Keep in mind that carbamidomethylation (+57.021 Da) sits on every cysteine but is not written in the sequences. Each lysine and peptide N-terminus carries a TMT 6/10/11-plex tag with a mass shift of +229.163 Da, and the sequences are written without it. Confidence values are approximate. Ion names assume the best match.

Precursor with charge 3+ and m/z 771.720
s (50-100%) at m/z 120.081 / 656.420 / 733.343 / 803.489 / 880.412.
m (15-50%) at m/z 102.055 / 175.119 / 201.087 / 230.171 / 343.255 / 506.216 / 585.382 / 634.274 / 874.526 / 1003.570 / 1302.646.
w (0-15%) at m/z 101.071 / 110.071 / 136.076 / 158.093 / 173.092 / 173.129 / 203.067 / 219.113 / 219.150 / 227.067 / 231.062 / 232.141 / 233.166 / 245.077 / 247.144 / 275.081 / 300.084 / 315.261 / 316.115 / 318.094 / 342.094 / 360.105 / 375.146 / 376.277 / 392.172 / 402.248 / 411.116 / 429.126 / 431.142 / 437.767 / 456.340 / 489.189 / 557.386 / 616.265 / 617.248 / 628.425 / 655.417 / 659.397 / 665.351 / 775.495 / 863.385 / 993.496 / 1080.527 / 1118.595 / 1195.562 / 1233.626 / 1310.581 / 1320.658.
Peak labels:
y(1) +R	175.119
y(2) +G	232.141
y(3) +C	392.172
y(4) +N	506.216
y(5) +Q	634.274
y(6) +V	733.343
y(7) +F	880.412
y(8) +L	993.496
y(9) +S	1080.527
y(10) +D	1195.562
y(11) +D	1310.581
b(1) +I	343.255
b(2) +L	456.340
b(3) +E	585.382
b(4) +A	656.420
b(5) +F	803.489
b(6) +A	874.526
b(7) +E	1003.570
b(8) +D	1118.595
b(9) +D	1233.626
b(10) +S	1320.658
y(1)-NH3	158.093
y(3)-NH3	375.146
y(4)-NH3	489.189
y(5)-NH3	617.248
y(7)-NH3	863.385
b(10)-H2O	1302.646
a(1)	315.261
a(3)	557.386
a(4)	628.425
a(5)	775.495
int EA-CO	173.092
int EA	201.087
int DS	203.067
int AF	219.113
int FV-CO	219.150
int ED-H2O	227.067
int DD	231.062
int ED	245.077
int FV	247.144
int NC	275.081
int DDS-H2O	300.084
int AED	316.115
int DDS	318.094
int EDD-H2O	342.094
int EDD	360.105
int AEDD	431.142
Q immonium	101.071
E immonium	102.055
F immonium	120.081
whole tag	230.171
ID: ILEAFAEDDSLFVQNCGR
Probability correct: 0.99
Calculated monoisotopic mass: 2312.1310 Da
Matched intensity: 92%
Backbone bonds with an ion: 17 of 17

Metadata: The sample material stems from Rattus norvegicus. The sample: strain: INS-1E; material: cell lysate; medium: Krebs-Ringer bicarbonate HEPES buffer; extract: TiO2 phosphopeptide-enriched; multiplexed conditions: high glucose 16.7 mM and low glucose 2.5 mM at 5, 30 and 60 min. Enzyme: trypsin. The experiment used LTQ Orbitrap Elite as its mass spectrometer.